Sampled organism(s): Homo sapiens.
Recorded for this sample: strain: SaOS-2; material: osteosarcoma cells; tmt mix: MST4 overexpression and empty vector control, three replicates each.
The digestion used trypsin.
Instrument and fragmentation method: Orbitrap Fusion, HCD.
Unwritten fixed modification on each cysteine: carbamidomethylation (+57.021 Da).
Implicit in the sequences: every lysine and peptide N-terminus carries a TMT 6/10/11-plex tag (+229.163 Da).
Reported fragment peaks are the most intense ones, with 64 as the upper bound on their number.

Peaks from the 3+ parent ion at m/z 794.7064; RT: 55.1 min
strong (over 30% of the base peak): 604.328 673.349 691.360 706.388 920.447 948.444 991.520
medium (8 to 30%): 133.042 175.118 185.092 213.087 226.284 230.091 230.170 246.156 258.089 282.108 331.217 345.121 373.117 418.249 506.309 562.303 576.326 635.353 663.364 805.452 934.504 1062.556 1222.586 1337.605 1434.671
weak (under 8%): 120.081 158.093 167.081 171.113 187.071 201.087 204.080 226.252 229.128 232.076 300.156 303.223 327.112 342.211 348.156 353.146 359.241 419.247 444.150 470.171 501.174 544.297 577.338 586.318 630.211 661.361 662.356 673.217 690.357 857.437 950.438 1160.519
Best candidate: TSWSPCPDCAGEVAEFLAR - 99%
Elemental formula: C100[13C]4H157N26[15N]O33S2
Mass error: -0.4 ppm
Organism: Homo sapiens
Specificity: one end was not made by the enzyme
Order taken from the database: P5-C6
Ion assignments: 175.118 y1, 246.156 y2, 359.241 y3, 506.309 y4, 635.353 y5, 706.388 y6, 805.452 y7, 934.504 y8, 991.520 y9, 1062.556 y10, 1222.586 y11, 1337.605 y12, 1434.671 y13, 331.217 b1, 418.249 b2, 604.328 b3, 691.360 b4, 948.444 b6, 1160.519 b8, 158.093 y1-NH3, 229.128 y2-NH3, 342.211 y3-NH3, 586.318 b3-H2O, 673.349 b4-H2O, 303.223 a1, 663.364 a4, 920.447 a6, 167.081 SP-H2O internal, 171.113 VA internal, 185.092 SP internal, 187.071 GE internal, 201.087 AE internal, 204.080 CA-CO internal, 213.087 PD internal, 232.076 CA internal, 258.089 PC internal, 300.156 EVA internal, 327.112 SPC-H2O internal, 345.121 SPC internal, 348.156 AEF internal, 373.117 CPD internal, 444.150 PDCA internal, 470.171 PCPD internal, 501.174 PDCAG internal, 120.081 F immonium, 133.042 C(cam) immonium, 230.170 whole tag